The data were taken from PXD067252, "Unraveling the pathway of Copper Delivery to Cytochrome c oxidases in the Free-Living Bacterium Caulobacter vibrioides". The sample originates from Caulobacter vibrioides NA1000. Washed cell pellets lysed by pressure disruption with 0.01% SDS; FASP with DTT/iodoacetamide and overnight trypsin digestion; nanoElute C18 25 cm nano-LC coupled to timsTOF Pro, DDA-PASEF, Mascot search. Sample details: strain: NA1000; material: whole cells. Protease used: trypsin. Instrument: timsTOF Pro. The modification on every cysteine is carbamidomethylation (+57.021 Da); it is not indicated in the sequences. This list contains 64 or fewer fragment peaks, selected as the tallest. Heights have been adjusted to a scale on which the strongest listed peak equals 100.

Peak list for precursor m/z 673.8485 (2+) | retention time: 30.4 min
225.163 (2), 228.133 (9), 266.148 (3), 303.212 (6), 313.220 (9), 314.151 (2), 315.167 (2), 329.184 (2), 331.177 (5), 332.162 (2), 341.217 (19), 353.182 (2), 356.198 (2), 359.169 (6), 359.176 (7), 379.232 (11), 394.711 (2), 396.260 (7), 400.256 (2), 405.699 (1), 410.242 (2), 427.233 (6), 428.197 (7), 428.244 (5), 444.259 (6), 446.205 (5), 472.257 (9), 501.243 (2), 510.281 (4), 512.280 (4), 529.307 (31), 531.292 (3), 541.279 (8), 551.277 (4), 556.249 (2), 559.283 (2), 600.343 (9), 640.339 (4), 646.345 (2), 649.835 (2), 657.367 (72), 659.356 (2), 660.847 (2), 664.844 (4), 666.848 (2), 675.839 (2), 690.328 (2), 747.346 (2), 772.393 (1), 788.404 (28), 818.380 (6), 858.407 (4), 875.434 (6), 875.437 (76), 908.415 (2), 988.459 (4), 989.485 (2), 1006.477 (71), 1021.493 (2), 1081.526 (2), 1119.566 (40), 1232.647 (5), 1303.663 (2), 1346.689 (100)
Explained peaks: y2 at 303.212, y4 at 529.307, y5 at 600.343, y6 at 657.367, y6 2+ at 329.184, y7 at 788.404, y7 2+ at 394.711, y8 at 875.437, y9 at 1006.477, y10 at 1119.566, y11 at 1232.647, b3 at 228.133, b4 at 341.217, b5 at 472.257, b6 at 559.283, b7 at 690.328, b8 at 747.346, b9 at 818.380, y4-NH3 at 512.280, y6-NH3 at 640.339, y8-NH3 at 858.407, y9-H2O at 988.459, y10-H2O 2+ at 551.277, b6-H2O at 541.279, a4 at 313.220, a5 at 444.259, a6 at 531.292, precursor-H2O 2+ at 664.844, precursor at 1346.689, int(LMS-H2O) at 314.151, int(LMS) at 332.162
Sequences that fit:
  GGILMSMGAPEKR 99%
PTMs: none
Formula: C56H99N17O17S2
Mass error: -1.6 ppm
Explained intensity: 83%
Observed mass: 1345.682 Da